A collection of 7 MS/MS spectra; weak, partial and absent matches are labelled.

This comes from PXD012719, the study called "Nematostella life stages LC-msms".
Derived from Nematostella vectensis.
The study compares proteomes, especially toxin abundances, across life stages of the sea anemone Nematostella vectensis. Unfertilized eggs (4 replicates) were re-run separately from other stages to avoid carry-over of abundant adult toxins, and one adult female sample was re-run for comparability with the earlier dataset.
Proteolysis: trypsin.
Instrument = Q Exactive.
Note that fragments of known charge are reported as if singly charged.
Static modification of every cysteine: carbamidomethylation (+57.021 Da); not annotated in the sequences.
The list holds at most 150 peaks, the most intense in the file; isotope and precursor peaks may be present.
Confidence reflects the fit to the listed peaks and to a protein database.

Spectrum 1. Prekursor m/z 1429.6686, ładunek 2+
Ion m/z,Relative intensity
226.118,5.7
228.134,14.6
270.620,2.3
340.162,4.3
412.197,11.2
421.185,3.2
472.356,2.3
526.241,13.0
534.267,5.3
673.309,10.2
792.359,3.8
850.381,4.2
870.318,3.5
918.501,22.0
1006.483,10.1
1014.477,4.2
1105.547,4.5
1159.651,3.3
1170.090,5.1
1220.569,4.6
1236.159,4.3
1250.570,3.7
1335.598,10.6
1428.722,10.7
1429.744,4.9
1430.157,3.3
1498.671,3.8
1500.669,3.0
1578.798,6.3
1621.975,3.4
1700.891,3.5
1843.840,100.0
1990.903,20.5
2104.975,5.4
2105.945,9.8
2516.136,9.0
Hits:
#1 NLNPQWNFPFTYDDVTLEELMDR isolated at M+1, probability 99%
Mods: none
Observed mass: 2857.323 Da (M+1 peak)
Order not shown by the fragments: N1-L2, P4-W6, P9-T11, T16-L17, M21-R23
Peak labels: y3 at 421.185; y4 at 534.267; y6 at 792.359; y8 at 1006.483; y9 at 1105.547; y10 at 1220.569; y11 at 1335.598; y12 at 1498.671; y15 at 1843.840; y16 at 1990.903; y17 at 2104.975; y20 at 2516.136; b2 at 228.134; b8 at 1014.477; b7-NH3 at 850.381; int PQ at 226.118; int NPQ at 340.162; int PQW at 412.197; int NPQW at 526.241; int PQWNF at 673.309

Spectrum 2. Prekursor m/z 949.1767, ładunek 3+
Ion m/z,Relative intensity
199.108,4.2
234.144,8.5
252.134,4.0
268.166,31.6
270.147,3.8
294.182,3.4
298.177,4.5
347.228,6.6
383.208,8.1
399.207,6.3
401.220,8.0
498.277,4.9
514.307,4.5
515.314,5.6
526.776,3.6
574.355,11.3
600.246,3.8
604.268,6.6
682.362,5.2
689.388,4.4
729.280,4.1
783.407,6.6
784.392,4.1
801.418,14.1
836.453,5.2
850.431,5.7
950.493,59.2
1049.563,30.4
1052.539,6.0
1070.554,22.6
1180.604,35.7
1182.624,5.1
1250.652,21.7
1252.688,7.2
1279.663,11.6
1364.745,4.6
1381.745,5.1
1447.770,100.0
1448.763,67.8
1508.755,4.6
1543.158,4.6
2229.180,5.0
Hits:
#1 LTWLADTPTAP(+15.99)TIPAVMVNFDNLISK isolated at M+1, probability 85%
#2 LTWLADTPTAPTIP(+15.99)AVMVNFDNLISK isolated at M+1, probability 5%
Mods: oxidation on P11
Observed mass: 2844.508 Da (M+1 peak)
Order not shown by the fragments: L1-W3, A5-T7, P8-A10, P11-I13, P14-A15, V18-N19, N22-L23, S25-K26
Peak labels (top candidate): y2 at 234.144; y3 at 347.228; y5 at 574.355; y6 at 689.388; y7 at 836.453; y9 at 1049.563; y10 at 1180.604; y11 at 1279.663; y13 at 1447.770; b3 at 401.220; b4 at 514.307; b7 at 801.418; b10 at 1070.554; b3-H2O at 383.208; b6-H2O at 682.362; b7-H2O at 783.407; b10-H2O at 1052.539; int TP at 199.108; int PTA-H2O at 252.134; int PAV at 268.166; int PTA at 270.147; int PAVM at 399.207; int PAVMV at 498.277; b4 M+1 at 515.314; y13 M+1 at 1448.763

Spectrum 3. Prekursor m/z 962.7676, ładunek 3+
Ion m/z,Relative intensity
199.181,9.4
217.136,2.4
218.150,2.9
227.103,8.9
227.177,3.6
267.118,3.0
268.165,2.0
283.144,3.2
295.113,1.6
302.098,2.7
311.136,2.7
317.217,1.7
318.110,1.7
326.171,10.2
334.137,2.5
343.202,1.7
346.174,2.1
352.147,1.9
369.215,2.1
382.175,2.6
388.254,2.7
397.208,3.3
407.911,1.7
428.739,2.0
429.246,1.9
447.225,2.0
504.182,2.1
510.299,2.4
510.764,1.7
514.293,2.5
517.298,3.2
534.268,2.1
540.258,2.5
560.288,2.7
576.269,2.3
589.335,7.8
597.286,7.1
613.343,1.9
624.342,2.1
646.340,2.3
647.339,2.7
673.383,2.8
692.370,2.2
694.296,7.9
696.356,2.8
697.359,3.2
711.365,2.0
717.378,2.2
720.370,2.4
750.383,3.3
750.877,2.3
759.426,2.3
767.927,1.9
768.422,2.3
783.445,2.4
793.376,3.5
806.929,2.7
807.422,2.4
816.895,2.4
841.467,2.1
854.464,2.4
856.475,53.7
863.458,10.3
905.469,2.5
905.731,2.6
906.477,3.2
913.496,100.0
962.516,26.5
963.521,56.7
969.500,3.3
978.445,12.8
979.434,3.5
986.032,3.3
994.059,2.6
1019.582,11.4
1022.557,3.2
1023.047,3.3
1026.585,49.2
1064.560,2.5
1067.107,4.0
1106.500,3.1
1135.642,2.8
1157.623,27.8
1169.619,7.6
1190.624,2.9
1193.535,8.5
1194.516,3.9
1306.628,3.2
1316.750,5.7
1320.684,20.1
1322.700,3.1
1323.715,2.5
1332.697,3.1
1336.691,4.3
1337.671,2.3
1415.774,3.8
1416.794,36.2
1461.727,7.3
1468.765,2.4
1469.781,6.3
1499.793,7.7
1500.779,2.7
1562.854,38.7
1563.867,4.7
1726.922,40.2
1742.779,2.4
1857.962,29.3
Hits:
#1 DADMAN(+0.98)AVSGALMANFLSQGQVCSNGTR, probability 25%
#2 DADMANAVSGALMAN(+0.98)FLSQGQVCSNGTR, probability 20%
#3 DADMANAVSGALMANFLSQGQVCSNGTR isolated at M+1, probability 10%
Observed mass: 2885.281 Da
Peak labels (top candidate): y4 at 447.225; y5 at 534.268; y6 at 694.296; y7 at 793.376; y9 at 978.445; y10 at 1106.500; y11 at 1193.535; y12 at 1306.628; b3 at 302.098; b5 at 504.182

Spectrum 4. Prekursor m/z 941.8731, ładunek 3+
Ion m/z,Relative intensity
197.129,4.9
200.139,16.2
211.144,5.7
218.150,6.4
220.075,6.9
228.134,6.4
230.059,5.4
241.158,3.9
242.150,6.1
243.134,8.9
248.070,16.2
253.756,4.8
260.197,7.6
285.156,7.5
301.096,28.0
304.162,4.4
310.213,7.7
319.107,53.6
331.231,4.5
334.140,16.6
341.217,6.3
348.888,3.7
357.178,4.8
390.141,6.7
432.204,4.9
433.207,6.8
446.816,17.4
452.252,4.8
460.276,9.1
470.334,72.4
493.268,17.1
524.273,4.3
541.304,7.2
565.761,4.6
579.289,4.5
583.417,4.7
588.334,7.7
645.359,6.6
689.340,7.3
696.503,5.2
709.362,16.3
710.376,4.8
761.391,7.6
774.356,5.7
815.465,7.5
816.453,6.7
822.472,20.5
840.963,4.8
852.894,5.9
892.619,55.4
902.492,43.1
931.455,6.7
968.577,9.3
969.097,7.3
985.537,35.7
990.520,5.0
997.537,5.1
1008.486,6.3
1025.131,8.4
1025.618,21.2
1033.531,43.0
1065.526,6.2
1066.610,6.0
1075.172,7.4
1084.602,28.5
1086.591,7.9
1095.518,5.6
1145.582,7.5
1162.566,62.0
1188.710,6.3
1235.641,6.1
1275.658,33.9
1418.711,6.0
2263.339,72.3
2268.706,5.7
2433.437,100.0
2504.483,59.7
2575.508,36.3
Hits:
#1 CSAAGLDVLANVFRDDLLPVLLPILK isolated at M+1, probability 90%
Mods: only the fixed ones
Observed mass: 2822.597 Da (M+1 peak)
Order not shown by the fragments: C1-S2, D7-V8, A10-D16, P19-V20, P23-I24, L25-K26
Peak labels: y2 at 260.197; y4 at 470.334; y5 at 583.417; y6 at 696.503; y8 at 892.619; y8 2+ at 446.816; y17 2+ at 968.577; y18 2+ at 1025.131; y20 at 2263.339; y21 2+ at 1188.710; y22 at 2433.437; y23 at 2504.483; y24 at 2575.508; b2 at 248.070; b3 at 319.107; b4 at 390.141; b8 at 774.356; b16 2+ at 852.894; b2-H2O at 230.059; b3-H2O at 301.096; a2 at 220.075; int PV at 197.129; int LP at 211.144; int AGL at 242.150; int ANV at 285.156; int LPV at 310.213; int AGLD at 357.178

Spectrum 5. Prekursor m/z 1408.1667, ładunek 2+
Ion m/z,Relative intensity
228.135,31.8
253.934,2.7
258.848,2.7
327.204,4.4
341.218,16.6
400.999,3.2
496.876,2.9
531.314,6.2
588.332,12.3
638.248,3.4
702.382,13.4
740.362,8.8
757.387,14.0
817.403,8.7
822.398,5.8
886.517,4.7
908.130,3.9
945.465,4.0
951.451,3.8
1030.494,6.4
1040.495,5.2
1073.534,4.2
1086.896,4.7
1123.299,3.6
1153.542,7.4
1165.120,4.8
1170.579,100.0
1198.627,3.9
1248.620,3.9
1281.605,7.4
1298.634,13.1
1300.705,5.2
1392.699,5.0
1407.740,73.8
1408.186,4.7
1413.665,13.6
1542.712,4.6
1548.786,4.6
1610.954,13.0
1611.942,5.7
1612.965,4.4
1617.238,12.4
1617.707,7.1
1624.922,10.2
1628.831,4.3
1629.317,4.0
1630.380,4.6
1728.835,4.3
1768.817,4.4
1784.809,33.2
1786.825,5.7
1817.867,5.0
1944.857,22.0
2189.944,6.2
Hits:
#1 LNIVADMLCGWQDQPQQDNGPSSKL isolated at M+1, probability 99%
Mods: only the fixed ones
Observed mass: 2814.319 Da (M+1 peak)
Order not shown by the fragments: L1-N2, V4-M7, G10-Q12, P21-L25
Peak labels: y5 at 531.314; y6 at 588.332; y7 at 702.382; y8 at 817.403; y9 at 945.465; y10 at 1073.534; y11 at 1170.579; y12 at 1298.634; y13 at 1413.665; y16 at 1784.809; y17 at 1944.857; b2 at 228.135; b3 at 341.218; b7 at 757.387; b9 at 1030.494; y11-NH3 at 1153.542; y12-NH3 at 1281.605; b7-NH3 at 740.362; int NIV at 327.204

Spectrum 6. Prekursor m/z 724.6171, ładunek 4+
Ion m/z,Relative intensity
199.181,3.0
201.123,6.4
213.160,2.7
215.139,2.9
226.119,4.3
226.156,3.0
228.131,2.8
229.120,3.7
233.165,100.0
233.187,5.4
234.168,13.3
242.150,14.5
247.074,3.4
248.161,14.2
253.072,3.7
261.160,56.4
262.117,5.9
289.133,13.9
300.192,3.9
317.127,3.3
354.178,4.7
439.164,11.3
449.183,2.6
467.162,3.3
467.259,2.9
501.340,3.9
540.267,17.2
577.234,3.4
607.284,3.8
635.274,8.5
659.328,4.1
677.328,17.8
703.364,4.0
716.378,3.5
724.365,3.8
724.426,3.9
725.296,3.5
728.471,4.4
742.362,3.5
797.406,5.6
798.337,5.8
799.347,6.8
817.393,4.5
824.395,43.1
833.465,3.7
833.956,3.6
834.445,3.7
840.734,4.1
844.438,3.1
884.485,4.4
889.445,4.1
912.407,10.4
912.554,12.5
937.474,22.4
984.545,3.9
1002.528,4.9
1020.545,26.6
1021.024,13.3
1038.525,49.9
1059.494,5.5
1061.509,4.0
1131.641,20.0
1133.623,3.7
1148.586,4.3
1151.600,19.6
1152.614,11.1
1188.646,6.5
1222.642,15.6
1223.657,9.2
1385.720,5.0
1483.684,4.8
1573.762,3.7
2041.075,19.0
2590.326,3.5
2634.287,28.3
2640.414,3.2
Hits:
#1 FLMDGYKPQQLSTYALTLFHYETK isolated at M+1, probability 98%
Mods: none
Observed mass: 2894.439 Da (M+1 peak)
Order not shown by the fragments: F1-L2, M3-K7, P8-L11, S12-T13, Y21-E22, T23-K24
Peak labels: y2 at 248.161; y4 at 540.267; y5 at 677.328; y6 at 824.395; y7 at 937.474; y8 at 1038.525; y9 at 1151.600; y10 at 1222.642; y11 at 1385.720; y13 at 1573.762; y17 2+ at 1020.545; y22 at 2634.287; y22 4+ at 659.328; b2 at 261.160; a2 at 233.165; prec 4+ at 724.365; int LS at 201.123; int LT at 215.139; int PQ at 226.119; int KP at 226.156; int QL at 242.150; int MD at 247.074; int PQQ at 354.178; int MDGY at 467.162; int PQQL at 467.259; a2 M+1 at 234.168

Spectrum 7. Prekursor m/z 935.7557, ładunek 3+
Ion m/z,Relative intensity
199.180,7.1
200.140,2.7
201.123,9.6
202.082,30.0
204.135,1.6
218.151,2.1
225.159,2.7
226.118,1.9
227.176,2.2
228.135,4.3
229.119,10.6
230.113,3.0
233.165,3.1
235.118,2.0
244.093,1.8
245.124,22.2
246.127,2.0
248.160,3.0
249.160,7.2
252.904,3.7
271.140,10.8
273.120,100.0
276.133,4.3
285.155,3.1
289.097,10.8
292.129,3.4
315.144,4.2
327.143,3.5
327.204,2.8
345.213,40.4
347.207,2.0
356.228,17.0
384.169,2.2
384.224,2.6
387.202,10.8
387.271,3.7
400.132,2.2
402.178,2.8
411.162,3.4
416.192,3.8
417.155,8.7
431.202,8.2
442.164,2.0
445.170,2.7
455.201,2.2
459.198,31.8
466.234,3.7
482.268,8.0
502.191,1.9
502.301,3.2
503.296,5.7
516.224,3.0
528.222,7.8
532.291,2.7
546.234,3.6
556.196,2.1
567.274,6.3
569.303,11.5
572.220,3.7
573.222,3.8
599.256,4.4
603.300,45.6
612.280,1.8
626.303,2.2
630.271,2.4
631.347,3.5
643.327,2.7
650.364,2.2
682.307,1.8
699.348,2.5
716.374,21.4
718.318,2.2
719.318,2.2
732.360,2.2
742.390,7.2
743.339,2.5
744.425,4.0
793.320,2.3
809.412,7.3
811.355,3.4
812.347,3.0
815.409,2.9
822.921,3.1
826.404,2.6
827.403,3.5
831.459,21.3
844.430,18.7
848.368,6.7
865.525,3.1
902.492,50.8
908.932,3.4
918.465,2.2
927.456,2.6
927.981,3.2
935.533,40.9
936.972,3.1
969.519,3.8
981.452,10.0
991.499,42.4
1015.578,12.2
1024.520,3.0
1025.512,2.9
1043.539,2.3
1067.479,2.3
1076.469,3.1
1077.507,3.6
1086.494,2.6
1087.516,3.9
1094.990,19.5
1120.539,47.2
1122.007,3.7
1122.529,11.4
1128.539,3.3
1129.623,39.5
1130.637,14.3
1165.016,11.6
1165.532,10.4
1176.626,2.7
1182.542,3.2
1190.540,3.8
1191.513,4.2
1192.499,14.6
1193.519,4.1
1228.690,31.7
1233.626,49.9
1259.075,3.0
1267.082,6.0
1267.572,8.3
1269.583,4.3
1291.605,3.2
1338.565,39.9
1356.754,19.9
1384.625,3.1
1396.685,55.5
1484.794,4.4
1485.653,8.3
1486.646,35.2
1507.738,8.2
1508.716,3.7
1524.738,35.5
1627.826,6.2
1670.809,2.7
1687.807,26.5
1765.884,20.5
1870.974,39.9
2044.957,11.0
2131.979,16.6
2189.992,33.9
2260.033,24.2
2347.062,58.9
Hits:
#1 (+43.01)-TGAWSAGSNDQYQYLEFQFSHPTK, probability 85%
Mods: carbamylation on the N-terminus
Observed mass: 2804.245 Da
Order not shown by the fragments: T1-G2, N9-Q11, T23-K24
Peak labels: y2 at 248.160; y3 at 345.213; y4 at 482.268; y5 at 569.303; y5 2+ at 285.155; y6 at 716.374; y7 at 844.430; y8 at 991.499; y9 at 1120.539; y10 at 1233.626; y11 at 1396.685; y12 at 1524.738; y13 at 1687.807; y16 at 2044.957; y17 at 2131.979; y18 2+ at 1094.990; y19 at 2260.033; y20 at 2347.062; y21 2+ at 1267.082; b2 at 202.082; b3 at 273.120; b4 at 459.198; b5 at 546.234; y3-H2O at 327.204; y6-NH3 at 699.348; y7-NH3 at 827.403; y12-NH3 at 1507.738; y13-NH3 at 1670.809; y18-NH3 2+ at 1086.494; y19-NH3 2+ at 1122.007; y20-H2O 2+ at 1165.016; y20-NH3 2+ at 1165.532; b5-H2O at 528.222; b6-H2O at 599.256; a3 at 245.124; a4 at 431.202; int HP at 235.118; int DQ at 244.093; int FQ at 276.133; int QY at 292.129; int GAW at 315.144; int GAWS at 402.178; int AWSA at 416.192; int SNDQ at 445.170; a3 M+1 at 246.127